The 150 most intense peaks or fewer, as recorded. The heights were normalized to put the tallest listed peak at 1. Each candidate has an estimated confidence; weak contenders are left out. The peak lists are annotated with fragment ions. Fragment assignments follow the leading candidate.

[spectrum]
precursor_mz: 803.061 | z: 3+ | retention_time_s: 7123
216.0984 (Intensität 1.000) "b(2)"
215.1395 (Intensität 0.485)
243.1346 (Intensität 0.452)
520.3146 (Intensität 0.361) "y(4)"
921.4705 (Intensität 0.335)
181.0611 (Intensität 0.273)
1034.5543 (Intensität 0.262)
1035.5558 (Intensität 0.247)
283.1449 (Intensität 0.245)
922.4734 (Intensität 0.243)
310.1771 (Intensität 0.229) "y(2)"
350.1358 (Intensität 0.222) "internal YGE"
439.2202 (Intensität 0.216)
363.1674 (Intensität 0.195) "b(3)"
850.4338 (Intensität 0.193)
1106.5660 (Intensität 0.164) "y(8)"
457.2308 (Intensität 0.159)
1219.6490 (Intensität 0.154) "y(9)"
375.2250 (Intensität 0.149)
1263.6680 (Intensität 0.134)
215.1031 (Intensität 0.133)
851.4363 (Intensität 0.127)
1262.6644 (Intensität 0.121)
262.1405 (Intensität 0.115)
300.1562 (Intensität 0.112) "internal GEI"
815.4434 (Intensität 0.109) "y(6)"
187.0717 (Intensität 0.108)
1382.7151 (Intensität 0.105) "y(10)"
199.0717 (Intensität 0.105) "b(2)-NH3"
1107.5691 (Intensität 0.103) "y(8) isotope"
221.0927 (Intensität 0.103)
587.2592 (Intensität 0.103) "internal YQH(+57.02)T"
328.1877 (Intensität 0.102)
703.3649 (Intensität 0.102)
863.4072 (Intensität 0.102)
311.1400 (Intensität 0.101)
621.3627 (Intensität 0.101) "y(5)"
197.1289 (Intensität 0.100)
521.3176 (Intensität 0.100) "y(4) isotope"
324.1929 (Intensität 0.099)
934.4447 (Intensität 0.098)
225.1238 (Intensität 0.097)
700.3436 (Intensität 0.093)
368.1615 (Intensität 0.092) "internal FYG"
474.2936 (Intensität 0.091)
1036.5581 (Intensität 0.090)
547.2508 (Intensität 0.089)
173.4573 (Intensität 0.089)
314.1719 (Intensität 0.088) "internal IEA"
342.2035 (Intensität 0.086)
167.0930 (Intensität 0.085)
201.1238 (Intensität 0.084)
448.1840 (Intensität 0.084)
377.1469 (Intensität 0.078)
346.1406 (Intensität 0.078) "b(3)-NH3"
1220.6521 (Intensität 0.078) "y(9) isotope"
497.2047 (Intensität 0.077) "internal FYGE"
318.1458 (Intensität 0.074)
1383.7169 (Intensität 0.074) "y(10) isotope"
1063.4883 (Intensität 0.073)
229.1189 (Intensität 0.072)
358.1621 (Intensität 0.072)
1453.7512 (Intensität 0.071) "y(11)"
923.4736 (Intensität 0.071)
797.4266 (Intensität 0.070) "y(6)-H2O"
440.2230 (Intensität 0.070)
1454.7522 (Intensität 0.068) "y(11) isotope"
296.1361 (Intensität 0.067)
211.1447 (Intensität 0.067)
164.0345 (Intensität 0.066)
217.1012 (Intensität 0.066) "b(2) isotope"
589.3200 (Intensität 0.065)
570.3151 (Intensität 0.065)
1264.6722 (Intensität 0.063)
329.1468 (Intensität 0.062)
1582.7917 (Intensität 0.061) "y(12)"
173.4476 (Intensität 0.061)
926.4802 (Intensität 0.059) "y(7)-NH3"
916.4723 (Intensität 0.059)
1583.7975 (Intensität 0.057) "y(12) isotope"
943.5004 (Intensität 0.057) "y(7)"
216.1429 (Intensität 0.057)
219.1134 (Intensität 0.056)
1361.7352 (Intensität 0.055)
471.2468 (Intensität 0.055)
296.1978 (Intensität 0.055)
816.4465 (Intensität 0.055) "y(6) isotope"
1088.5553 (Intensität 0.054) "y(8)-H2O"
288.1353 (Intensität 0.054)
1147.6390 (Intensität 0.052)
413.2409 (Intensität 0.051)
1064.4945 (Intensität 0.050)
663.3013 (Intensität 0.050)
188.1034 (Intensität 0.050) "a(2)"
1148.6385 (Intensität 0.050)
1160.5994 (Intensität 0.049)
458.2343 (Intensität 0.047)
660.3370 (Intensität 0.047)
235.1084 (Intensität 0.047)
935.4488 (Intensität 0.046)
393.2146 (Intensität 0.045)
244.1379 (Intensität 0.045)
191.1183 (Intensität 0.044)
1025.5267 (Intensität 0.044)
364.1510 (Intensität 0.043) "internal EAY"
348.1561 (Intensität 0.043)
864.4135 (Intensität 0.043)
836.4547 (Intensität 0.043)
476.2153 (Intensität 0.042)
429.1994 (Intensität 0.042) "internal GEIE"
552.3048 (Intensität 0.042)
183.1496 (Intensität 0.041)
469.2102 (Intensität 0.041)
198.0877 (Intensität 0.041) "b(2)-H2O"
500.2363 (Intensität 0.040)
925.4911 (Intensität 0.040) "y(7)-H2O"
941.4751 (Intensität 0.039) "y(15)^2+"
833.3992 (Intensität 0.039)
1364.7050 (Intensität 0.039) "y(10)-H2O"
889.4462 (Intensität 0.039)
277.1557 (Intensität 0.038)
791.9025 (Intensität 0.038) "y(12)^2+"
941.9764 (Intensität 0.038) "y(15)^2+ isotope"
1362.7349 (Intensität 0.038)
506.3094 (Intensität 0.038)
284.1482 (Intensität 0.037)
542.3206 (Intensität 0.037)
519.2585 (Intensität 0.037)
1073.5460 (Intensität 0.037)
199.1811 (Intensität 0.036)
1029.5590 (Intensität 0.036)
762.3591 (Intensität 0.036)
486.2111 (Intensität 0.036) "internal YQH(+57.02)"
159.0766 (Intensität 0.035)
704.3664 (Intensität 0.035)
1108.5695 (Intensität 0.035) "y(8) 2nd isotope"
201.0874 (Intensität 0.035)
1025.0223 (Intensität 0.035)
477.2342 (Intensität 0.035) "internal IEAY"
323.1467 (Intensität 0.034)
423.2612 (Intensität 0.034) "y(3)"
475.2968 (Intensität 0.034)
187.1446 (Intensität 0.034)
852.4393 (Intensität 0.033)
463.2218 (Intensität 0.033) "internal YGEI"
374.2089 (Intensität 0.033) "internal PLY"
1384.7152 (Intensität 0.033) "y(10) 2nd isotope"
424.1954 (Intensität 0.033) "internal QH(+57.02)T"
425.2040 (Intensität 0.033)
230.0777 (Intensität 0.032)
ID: SQFYGEIEAYLYQH(+57.02)TPLYK, 90%
Mods: carbamidomethylation on H14; Intensity explained: 36%; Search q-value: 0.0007; From protein: Major outer membrane protein (HMPREF0397_1003, D5RCR8); Organism: Fusobacterium nucleatum; Stretches of unproven order: S1-Q2, G5-I7, Y18-K19

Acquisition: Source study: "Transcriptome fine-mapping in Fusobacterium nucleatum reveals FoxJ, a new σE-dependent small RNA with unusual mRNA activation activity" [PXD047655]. Sample: Fusobacterium nucleatum subsp. nucleatum ATCC 23726. Recorded for this sample: strain: ATCC 23726; material: cells; genome: NZ_CP028109.1. Enzyme: trypsin. Mass spectrometer: Orbitrap Fusion. Fragmentation method: HCD.